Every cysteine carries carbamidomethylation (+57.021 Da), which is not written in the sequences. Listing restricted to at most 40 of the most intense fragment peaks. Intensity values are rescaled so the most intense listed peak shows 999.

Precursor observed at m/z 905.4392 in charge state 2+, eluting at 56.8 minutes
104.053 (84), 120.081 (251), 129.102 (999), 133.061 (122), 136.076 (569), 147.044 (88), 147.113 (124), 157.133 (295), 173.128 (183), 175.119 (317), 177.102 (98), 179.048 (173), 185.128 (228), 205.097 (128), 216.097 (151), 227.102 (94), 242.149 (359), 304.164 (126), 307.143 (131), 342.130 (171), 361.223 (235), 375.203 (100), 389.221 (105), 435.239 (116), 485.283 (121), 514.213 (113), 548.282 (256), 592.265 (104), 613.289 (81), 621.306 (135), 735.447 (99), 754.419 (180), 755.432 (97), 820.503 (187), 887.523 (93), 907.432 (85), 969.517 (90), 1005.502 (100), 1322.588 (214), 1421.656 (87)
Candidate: AIGFVSDDVGLDADKCK (very high, 99%)
PTMs: only the fixed ones
Molecular formula: C77H124N20O28S
Mass error: +1.3 ppm
Cleavages seen: 9 of 16
Observed mass: 1808.864 Da
Residues whose order the peaks leave open: A1-I2, S6-D8, V9-D12, A13-D14
Assignments:
147.113  y1
307.143  y2
435.239  y3
621.306  y5
1005.502  y9
1322.588  y12
1421.656  y13
185.128  b2
242.149  b3
389.221  b4
129.102  y1-H2O
157.133  a2
361.223  a4
304.164  int GFV
120.081  F immonium

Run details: The sample under study is from Arabidopsis thaliana. The digesting enzyme was trypsin. Fragmentation was carried out by HCD, with Q Exactive HF-X as the instrument.